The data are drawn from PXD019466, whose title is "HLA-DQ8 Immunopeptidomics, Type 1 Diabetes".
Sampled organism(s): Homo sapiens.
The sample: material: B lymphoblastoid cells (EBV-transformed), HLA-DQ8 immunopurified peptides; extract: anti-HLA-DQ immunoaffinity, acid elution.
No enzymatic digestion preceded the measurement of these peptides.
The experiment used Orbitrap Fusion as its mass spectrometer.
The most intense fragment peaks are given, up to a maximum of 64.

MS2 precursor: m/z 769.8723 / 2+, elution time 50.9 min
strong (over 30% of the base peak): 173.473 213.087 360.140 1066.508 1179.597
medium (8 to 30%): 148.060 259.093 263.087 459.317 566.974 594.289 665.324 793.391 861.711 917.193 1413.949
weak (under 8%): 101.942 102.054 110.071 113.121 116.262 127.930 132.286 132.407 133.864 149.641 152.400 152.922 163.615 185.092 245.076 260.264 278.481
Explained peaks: 148.060 -> y1 +E, 263.087 -> y2 +D, 360.140 -> y3 +P, 594.289 -> b5, 665.324 -> b6 +A, 793.391 -> b7 +Q, 1066.508 -> b10 +TTA, 1179.597 -> b11 +L, 245.076 -> y2-H2O, 185.092 -> internal-PD-CO, 213.087 -> internal-PD, 102.054 -> imm. E, 110.071 -> imm. H
Leading candidate: HDLEVAQTTALPDE (0.99)
Calculated mass: 1537.7260 Da; Error: +2.6 ppm; Share of listed intensity explained: 56%; Cleavages seen: 7 of 13; Organism: Homo sapiens